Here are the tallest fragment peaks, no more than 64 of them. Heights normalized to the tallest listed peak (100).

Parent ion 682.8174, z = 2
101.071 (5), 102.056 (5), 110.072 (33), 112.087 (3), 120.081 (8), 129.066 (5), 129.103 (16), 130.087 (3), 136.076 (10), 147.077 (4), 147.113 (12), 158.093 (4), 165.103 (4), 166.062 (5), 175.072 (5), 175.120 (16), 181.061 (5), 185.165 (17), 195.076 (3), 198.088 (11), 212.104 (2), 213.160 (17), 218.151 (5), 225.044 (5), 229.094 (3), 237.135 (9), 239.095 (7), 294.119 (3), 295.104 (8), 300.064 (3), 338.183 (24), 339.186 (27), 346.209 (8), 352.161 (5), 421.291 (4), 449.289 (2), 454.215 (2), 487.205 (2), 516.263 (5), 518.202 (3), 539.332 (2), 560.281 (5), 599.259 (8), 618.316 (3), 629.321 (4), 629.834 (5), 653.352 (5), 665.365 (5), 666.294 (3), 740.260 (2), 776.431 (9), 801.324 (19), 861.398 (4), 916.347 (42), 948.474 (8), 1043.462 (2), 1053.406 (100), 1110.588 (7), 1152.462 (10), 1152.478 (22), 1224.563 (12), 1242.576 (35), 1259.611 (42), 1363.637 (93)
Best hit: VIVHDSDTC(cam)YR
P(correct): 0.99
Calculated mass: 1363.6190 Da
Error: +0.9 ppm
Share of listed intensity explained: 44%
Cleavages seen: 7 of 10
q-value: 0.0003
Measured neutral mass: 1363.620 Da
Order taken from the database: V1-I2, S6-D7, T8-C9
Peaks accounted for: {"y1+": 175.120, "y2+": 338.183, "y4+": 599.259, "y6+": 801.324, "y7+": 916.347, "y8+": 1053.406, "y9+": 1152.478, "b2+": 213.160, "b4+": 449.289, "y1-NH3+": 158.093, "y8-H2O++": 518.202, "a2+": 185.165, "a4+": 421.291, "internal-VH": 237.135, "internal-VHD": 352.161, "imm(H)": 110.072, "imm(R-NH3)": 112.087, "imm(Y)": 136.076}

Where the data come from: The analysed material came from Enterobacter cloacae. Sample conditions: strain: ATCC 23355; material: cell lysate; extract: streptavidin enrichment of click-labelled proteins. The digestion used trypsin. The instrument used was Q Exactive Plus. The peak lists were processed by MaxQuant, which moves fragments of known charge to their 1+ m/z.